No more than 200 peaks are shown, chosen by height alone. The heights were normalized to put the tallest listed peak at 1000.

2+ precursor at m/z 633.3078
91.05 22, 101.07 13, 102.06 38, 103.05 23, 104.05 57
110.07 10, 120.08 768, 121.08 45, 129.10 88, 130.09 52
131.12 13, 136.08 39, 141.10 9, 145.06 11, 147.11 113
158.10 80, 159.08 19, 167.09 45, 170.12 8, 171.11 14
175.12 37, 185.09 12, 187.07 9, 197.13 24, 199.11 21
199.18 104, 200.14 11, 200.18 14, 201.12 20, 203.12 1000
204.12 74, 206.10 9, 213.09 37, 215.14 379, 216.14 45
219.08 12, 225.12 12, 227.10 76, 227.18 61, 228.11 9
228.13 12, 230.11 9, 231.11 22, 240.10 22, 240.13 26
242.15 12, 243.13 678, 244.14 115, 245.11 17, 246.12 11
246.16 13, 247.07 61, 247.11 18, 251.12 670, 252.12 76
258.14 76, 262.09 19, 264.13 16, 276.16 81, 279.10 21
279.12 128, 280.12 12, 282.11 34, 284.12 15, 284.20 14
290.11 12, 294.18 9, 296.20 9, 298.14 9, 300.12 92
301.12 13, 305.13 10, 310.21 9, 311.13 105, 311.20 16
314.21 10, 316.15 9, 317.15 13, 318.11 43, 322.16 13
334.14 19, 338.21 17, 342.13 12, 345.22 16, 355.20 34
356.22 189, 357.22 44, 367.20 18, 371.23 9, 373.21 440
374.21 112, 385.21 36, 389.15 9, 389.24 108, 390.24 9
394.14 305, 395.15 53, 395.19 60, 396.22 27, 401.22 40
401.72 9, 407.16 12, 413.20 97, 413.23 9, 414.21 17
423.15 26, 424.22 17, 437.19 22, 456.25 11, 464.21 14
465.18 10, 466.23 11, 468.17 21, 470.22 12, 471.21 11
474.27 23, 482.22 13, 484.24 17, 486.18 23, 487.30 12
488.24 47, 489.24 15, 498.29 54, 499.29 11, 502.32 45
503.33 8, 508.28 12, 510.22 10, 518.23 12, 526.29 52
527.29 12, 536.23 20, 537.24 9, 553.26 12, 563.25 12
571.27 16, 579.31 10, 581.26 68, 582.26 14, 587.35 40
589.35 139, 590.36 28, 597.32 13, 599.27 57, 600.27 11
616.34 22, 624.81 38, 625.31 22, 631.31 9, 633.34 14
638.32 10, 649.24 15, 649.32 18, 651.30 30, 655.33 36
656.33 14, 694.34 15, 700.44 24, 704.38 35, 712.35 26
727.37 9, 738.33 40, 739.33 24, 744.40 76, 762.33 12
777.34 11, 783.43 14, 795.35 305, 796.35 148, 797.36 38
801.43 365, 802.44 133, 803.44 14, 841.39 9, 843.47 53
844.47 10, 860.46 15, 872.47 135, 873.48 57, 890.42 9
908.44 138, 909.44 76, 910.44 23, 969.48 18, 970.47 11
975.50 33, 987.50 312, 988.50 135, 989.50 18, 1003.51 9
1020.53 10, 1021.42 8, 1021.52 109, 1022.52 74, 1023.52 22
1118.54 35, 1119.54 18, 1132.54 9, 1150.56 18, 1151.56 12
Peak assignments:
147.11 y1 +K
276.16 y2 +E
389.24 y3 +I
502.32 y4 +L
589.35 y5 +S
704.38 y6 +D
801.43 y7 +P
401.22 y7^2
872.47 y8 +A
987.50 y9 +D
1118.54 y10 +M
279.12 b2 +FM
394.14 b3 +D
465.18 b4 +A
129.10 y1-H2O
130.09 y1-NH3
258.14 y2-H2O
371.23 y3-H2O
783.43 y7-H2O
969.48 y9-H2O
970.47 y9-NH3
251.12 a2
437.19 a4
282.11 PDS-H2O internal
284.12 DAP internal
296.20 SLI-H2O internal
298.14 DSL-H2O internal
300.12 PDS internal
314.21 SLI internal
316.15 DSL internal
318.11 MDA internal
413.20 PDSL internal
526.29 PDSLI internal
655.33 PDSLIE internal
102.06 immonium E
104.05 immonium M
120.08 immonium F
121.08 immonium F 13C
252.12 a2 13C
280.12 b2 13C
301.12 PDS internal 13C
390.24 y3 13C
395.15 b3 13C
401.72 y7^2 13C
414.21 PDSL internal 13C
503.33 y4 13C
527.29 PDSLI internal 13C
590.36 y5 13C
656.33 PDSLIE internal 13C
802.44 y7 13C
803.44 y7 13C2
873.48 y8 13C
1119.54 y10 13C
Match: FMDAPDSLIEK (confidence 99%)
Formula: C56H88N12O19S | Theoretical neutral mass: 1264.6009 Da | Precursor mass error: +0.1 ppm | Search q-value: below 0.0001 | Source protein: Epidermal retinal dehydrogenase 2 (LOC127370060, A0A8P4K722) | Residues: 130-140 | Protein's organism: Dicentrarchus labrax | Observed mass: 1264.601 Da | Order not fixed by the main ion series: none
Likely interfering peptide: IELLGSYDPEK (2+), giving b2 243.13, b3 356.22, y3 373.21, y4 488.24, y5 651.30, y6 738.33, y7 795.35, y8 908.44, b9 988.50, y9 1021.52, y10 1150.56

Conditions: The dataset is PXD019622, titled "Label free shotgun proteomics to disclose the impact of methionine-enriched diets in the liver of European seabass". Taxonomy: Dicentrarchus labrax. The sample: material: liver; time: 85 days of feeding. Enzyme: trypsin. Acquired on Q Exactive.